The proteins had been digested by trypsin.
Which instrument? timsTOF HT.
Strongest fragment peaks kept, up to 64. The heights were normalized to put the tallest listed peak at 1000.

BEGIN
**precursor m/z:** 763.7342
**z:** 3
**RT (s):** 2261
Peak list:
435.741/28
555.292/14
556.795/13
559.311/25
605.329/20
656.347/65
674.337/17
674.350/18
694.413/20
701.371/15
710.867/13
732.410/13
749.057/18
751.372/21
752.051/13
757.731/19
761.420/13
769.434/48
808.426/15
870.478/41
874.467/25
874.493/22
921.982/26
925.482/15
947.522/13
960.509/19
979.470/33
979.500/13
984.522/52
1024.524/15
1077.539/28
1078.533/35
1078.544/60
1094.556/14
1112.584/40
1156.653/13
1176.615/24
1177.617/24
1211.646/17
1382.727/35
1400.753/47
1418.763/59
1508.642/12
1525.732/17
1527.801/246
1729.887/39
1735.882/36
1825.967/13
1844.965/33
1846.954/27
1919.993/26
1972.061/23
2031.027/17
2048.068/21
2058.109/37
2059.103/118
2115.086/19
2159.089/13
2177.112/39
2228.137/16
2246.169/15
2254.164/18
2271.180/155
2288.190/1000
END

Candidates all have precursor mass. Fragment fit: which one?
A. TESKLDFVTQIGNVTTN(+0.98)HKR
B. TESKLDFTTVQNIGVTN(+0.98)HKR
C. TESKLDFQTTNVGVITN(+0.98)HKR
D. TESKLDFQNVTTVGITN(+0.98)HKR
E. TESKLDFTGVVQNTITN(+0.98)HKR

TESKLDFTGVVQNTITN(+0.98)HKR, choice E.

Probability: 0.90
Fragment annotation:
mz,ion
555.292,y4
656.347,y5
769.434,y6
870.478,y7
435.741,y7++
984.522,y8
1112.584,y9
556.795,y9++
1211.646,y10
808.426,y14++
1972.061,y17
2059.103,y18
1094.556,y19++
559.311,b5
674.337,b6
979.470,b9
1078.544,b10
1177.617,b11
2115.086,b19
1825.967,y16-H2O
757.731,p-H2O+++